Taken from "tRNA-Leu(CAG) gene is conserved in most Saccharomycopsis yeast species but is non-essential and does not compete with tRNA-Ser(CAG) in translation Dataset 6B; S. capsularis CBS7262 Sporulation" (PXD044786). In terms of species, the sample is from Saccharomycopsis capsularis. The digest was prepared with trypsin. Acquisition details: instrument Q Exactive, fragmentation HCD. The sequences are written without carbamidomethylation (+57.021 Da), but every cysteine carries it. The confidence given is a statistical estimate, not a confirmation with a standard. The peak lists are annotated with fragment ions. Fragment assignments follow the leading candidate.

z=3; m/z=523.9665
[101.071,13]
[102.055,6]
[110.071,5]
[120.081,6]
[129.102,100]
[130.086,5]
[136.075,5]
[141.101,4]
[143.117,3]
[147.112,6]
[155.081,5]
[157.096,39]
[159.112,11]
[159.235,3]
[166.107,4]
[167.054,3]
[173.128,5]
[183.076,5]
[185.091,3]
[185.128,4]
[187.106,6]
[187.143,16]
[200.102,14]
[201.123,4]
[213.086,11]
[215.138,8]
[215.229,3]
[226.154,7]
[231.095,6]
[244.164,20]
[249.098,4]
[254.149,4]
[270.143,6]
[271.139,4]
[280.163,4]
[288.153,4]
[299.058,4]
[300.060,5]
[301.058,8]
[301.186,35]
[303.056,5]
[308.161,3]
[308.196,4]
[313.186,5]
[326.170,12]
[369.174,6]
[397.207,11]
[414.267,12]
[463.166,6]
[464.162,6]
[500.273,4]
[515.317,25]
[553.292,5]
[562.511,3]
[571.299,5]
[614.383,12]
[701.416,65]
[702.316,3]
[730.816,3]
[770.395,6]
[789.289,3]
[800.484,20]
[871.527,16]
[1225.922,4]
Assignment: unidentified
Neutral mass: 1568.878 Da